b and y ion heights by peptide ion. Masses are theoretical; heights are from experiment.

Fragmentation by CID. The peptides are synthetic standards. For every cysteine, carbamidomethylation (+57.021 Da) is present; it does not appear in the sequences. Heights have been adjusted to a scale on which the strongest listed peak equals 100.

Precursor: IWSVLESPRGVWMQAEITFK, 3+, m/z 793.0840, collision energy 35
300.171 9 b2
387.203 2 b3
395.229 3 y3
484.250 1 y8 2+
486.271 2 b4
534.795 2 b9 2+
563.306 1 b10 2+
577.289 2 y9 2+
599.355 4 b5
612.840 1 b11 2+
637.356 3 y5
655.334 2 y11 2+
705.880 3 b12 2+
708.393 4 y6
728.398 6 b6
733.385 2 y12 2+
771.400 9 b13 2+
781.911 17 y13 2+
815.430 1 b7
825.427 19 y14 2+
835.430 3 b14 2+
836.451 4 y7
870.948 2 b15 2+
889.948 34 y15 2+
935.469 1 b16 2+
946.490 40 y16 2+
967.492 3 y8
996.025 14 y17 2+
1039.541 100 y18 2+
1042.535 2 b18 2+
1068.584 12 b9
1116.070 2 b19 2+
1125.605 3 b10
1132.580 2 y19 2+
1153.571 2 y9
1224.674 2 b11

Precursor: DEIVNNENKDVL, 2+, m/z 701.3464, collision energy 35
245.077 2 b2
358.161 5 b3
457.229 6 b4
528.751 1 b9 2+
571.272 4 b5
579.312 9 y10 2+
586.265 84 b10 2+
588.335 2 y5
635.799 100 b11 2+
685.315 1 b6
814.358 5 b7
831.421 2 y7
928.401 2 b8
945.464 5 y8
1044.532 2 y9
1056.496 3 b9
1157.616 2 y10
1171.523 27 b10
1270.591 4 b11

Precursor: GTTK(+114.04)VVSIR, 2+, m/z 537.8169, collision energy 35
175.119 19 y1
251.635 2 b4 2+
260.124 17 b3
288.203 16 y2
301.169 2 b5 2+
375.235 100 y3
394.219 3 b7 2+
408.259 13 y6 2+
450.761 6 b8 2+
458.782 97 y7 2+
474.303 68 y4
502.262 26 b4
509.306 39 y8 2+
573.372 36 y5
601.330 22 b5
700.399 57 b6
787.431 9 b7
815.510 16 y6
900.515 23 b8
916.557 4 y7